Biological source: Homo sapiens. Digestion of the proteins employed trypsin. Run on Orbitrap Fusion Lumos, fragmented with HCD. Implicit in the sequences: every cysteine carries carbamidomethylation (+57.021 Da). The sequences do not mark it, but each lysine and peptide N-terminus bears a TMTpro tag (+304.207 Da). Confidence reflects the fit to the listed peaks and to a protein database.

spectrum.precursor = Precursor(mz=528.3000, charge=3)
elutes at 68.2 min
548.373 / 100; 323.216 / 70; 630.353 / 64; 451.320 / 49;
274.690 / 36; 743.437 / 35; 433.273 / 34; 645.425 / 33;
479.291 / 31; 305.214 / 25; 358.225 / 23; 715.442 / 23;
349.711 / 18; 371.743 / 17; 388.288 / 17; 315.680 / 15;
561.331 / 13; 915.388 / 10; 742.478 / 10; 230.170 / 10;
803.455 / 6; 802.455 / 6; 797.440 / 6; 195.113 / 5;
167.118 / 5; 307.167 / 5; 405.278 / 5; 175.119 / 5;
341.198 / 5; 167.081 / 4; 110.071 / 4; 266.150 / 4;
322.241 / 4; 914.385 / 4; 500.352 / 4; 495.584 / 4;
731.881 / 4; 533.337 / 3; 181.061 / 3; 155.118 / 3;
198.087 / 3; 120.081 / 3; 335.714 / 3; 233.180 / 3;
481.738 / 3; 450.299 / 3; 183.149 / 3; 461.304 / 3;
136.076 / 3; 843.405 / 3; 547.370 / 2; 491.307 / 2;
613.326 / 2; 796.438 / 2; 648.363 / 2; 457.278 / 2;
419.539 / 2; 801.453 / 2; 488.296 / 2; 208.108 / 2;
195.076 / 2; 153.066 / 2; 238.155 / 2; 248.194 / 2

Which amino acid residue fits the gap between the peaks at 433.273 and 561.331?
Observed difference: 128.058. Matching residue: glutamine (Q). Residue mass: 128.059.

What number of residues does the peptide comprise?
It contains 8 residues.

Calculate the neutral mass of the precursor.
1581.878 Da, the result of (m/z minus 1.00728) times 3.

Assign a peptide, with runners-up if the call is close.
QQS[Phospho]LPPPK
Match confidence: very strong

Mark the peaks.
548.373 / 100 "y2"; 323.216 / 70 "y3++"; 630.353 / 64 "b3-H3PO4"; 451.320 / 49 "y1";
274.690 / 36 "y2++"; 743.437 / 35 "b4-H3PO4"; 433.273 / 34 "b1"; 645.425 / 33 "y3";
479.291 / 31 "unassigned"; 305.214 / 25 "cleaved tag"; 358.225 / 23 "unassigned"; 715.442 / 23 "unassigned";
349.711 / 18 "unassigned"; 371.743 / 17 "y4++"; 388.288 / 17 "unassigned"; 315.680 / 15 "unassigned";
561.331 / 13 "b2"; 915.388 / 10 "unassigned"; 742.478 / 10 "y4"; 230.170 / 10 "unassigned";
803.455 / 6 "unassigned"; 802.455 / 6 "unassigned"; 797.440 / 6 "unassigned"; 195.113 / 5 "int PP";
167.118 / 5 "int PP-CO"; 307.167 / 5 "unassigned"; 405.278 / 5 "a1"; 175.119 / 5 "unassigned";
341.198 / 5 "unassigned"; 167.081 / 4 "unassigned"; 110.071 / 4 "unassigned"; 266.150 / 4 "unassigned";
322.241 / 4 "unassigned"; 914.385 / 4 "unassigned"; 500.352 / 4 "unassigned"; 495.584 / 4 "unassigned";
731.881 / 4 "unassigned"; 533.337 / 3 "a2"; 181.061 / 3 "unassigned"; 155.118 / 3 "unassigned";
198.087 / 3 "unassigned"; 120.081 / 3 "unassigned"; 335.714 / 3 "unassigned"; 233.180 / 3 "unassigned";
481.738 / 3 "unassigned"; 450.299 / 3 "unassigned"; 183.149 / 3 "unassigned"; 461.304 / 3 "unassigned";
136.076 / 3 "unassigned"; 843.405 / 3 "unassigned"; 547.370 / 2 "unassigned"; 491.307 / 2 "unassigned";
613.326 / 2 "unassigned"; 796.438 / 2 "unassigned"; 648.363 / 2 "unassigned"; 457.278 / 2 "unassigned";
419.539 / 2 "unassigned"; 801.453 / 2 "unassigned"; 488.296 / 2 "unassigned"; 208.108 / 2 "unassigned";
195.076 / 2 "unassigned"; 153.066 / 2 "unassigned"; 238.155 / 2 "unassigned"; 248.194 / 2 "unassigned"

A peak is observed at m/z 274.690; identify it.
At m/z 274.690: y2++, corresponding to the last 2 residues (PK), charge 2+.

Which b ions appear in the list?
b1 and b2.

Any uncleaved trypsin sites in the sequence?
No missed cleavages.

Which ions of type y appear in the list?
y1, y2, y3 and y4.